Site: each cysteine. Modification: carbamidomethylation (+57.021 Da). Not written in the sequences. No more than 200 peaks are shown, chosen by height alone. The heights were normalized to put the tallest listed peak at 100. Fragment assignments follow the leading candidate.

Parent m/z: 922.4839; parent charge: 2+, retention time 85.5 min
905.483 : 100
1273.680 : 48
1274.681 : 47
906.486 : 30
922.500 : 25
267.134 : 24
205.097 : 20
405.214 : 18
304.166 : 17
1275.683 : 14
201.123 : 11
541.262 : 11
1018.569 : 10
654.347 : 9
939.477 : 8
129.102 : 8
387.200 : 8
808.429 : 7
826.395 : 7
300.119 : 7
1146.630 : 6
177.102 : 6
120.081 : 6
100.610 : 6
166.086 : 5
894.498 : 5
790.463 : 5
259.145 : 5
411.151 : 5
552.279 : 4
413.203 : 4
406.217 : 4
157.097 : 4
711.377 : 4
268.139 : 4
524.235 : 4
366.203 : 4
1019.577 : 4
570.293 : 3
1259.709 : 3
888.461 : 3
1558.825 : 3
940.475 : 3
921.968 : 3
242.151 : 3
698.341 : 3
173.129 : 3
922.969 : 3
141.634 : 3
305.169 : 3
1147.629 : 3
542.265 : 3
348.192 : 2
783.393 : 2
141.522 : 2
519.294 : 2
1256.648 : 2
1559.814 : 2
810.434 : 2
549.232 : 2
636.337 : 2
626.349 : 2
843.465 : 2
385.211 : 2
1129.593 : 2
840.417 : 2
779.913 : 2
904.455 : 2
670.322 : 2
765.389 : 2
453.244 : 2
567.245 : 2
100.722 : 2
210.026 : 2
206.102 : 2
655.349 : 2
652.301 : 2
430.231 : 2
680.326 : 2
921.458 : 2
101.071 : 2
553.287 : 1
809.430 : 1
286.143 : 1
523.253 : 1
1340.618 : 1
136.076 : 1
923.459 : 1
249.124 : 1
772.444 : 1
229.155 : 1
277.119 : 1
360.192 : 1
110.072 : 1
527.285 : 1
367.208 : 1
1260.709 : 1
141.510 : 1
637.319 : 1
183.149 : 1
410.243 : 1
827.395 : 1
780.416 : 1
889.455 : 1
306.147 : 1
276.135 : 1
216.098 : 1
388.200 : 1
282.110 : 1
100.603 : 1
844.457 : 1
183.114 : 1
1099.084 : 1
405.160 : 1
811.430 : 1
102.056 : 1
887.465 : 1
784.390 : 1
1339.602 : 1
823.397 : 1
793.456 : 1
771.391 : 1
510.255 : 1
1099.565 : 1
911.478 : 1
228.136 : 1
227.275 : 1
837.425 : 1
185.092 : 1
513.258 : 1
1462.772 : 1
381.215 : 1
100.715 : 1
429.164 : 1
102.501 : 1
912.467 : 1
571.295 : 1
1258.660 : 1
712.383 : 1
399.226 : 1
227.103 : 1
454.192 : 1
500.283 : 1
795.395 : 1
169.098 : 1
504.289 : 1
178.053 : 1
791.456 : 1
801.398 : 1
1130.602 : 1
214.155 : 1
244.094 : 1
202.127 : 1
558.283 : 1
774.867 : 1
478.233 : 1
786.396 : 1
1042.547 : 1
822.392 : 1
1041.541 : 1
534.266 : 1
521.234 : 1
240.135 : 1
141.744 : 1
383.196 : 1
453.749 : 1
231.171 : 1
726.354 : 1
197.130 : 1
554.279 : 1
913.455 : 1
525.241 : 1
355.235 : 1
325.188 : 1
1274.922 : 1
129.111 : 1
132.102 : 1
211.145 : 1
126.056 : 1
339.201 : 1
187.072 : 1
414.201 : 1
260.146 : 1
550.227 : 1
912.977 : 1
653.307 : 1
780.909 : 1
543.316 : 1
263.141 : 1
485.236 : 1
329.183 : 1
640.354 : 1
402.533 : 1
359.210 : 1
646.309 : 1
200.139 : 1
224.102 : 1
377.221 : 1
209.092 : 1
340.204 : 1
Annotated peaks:
y3	387.200
y4	500.283
y6	711.377
y7	808.429
y8	905.483
y8²⁺	453.244
y9	1018.569
y10	1146.630
y11	1259.709
y14	1558.825
y14²⁺	779.913
b2	157.097
b3	286.143
b4	383.196
b7	698.341
b8	826.395
b9	939.477
y8-H2O	887.465
y8-NH3	888.461
y10-NH3	1129.593
y14-NH3²⁺	771.391
b6-H2O	567.245
b7-H2O	680.326
a2	129.102
a9	911.478
int PSD-H2O	282.110
int PSD	300.119
int PNI	325.188
int QIP	339.201
int LQI	355.235
int VEPS	413.203
int EPSD	429.164
int PPPNI	519.294
int PSDLQ	541.262
int PSDLQI	654.347
immonium Q	101.071
immonium E	102.056
y3 isotope	388.200
y8²⁺ isotope	453.749
int PSDLQ isotope	542.265
int PSDLQI isotope	655.349
y6 isotope	712.383
y14²⁺ isotope	780.416
y7 isotope	809.430
b8 isotope	827.395
y8 isotope	906.486
b9 isotope	940.475
y9 isotope	1019.577
y10-NH3 isotope	1130.602
y10 isotope	1147.629
y11 isotope	1260.709
Proposed peptides:
* GVEPSDLQIPPPNIPRD (confident)
Modified residues: none
Formula: C81H130N22O27
Monoisotopic mass: 1842.9476 Da
Precursor error: +3.1 ppm
Measured neutral mass: 1842.953 Da

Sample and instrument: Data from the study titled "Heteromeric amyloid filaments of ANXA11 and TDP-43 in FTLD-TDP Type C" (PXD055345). Derived from Homo sapiens. The sample: material: prefrontal cortex, sarkosyl-insoluble filament extract; clinical group: FTLD-TDP type C; extract: sarkosyl-insoluble, chymotrypsin digest; fraction: 3. The sample was digested using chymotrypsin. The peptide ions were fragmented by HCD; the mass spectrometer was Q Exactive Plus.